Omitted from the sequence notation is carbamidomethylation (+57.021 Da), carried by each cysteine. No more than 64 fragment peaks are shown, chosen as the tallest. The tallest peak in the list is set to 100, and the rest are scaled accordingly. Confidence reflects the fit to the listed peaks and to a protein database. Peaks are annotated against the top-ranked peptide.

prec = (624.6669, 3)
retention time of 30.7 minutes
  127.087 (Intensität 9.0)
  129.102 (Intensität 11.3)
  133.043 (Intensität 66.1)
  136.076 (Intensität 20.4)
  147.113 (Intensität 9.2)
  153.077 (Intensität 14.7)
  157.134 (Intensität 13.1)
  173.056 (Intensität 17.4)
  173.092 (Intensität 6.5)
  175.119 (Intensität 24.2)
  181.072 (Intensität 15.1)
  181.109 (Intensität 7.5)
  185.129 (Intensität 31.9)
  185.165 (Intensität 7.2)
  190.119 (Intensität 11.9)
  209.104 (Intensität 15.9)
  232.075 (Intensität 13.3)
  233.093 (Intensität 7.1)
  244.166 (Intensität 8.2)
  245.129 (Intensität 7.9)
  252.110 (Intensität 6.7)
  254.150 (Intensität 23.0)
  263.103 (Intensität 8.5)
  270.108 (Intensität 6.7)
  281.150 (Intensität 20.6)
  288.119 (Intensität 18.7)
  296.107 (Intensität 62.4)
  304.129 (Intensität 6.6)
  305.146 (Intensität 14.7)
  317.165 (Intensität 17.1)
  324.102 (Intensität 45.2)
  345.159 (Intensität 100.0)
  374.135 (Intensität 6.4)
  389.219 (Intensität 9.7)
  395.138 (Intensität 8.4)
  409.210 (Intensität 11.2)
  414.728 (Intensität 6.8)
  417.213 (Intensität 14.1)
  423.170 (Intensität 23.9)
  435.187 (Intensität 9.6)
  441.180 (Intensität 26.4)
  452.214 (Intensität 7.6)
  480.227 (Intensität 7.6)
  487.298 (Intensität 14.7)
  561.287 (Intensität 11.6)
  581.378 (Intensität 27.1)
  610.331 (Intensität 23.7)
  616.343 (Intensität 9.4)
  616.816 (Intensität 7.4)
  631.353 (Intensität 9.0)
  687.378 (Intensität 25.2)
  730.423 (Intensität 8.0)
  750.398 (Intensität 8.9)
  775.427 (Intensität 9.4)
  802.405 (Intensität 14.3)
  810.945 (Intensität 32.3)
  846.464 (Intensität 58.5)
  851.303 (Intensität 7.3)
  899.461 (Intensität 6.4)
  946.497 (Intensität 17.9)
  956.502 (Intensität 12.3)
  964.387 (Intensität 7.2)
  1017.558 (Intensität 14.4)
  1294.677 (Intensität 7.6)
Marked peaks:
mz,ion
175.119,y1
487.298,y4
616.343,y5
687.378,y6
802.405,y7
899.461,y8
1294.677,y13
775.427,y15²⁺
810.945,y16²⁺
846.464,y17²⁺
181.072,b1
252.110,b2
561.287,b5-NH3
281.150,b5-NH3²⁺
414.728,b8-NH3²⁺
956.502,b10-NH3
153.077,a1
270.108,internal-GPD
Candidates, best first:
#1 (carb)-HAAVRPLGAGPDAEAQLR	secure
Formula: C79H130N28O25
Monoisotopic mass: 1870.9762 Da
Precursor error: +1.4 ppm
Matched intensity: 27%
Protein: Sharpin (SHARPIN, Q9H0F6)
Location: 25-42
Taxon: Homo sapiens
Neutral mass: 1870.979 Da
Residues whose order the peaks leave open: V4-R5, P6-G10, A15-L17

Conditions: The sample originates from Homo sapiens. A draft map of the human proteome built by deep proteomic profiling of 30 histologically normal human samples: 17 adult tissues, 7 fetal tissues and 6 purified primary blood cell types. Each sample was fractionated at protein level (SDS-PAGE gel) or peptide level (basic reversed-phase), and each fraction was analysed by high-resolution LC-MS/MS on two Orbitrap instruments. Sample conditions: clinical group: histologically normal; time: adult; material: monocytes; extract: basic reversed-phase peptide fractionation; method: basic reversed-phase fractionation, LTQ Orbitrap Elite; fraction: 16. Peptides were fragmented with HCD.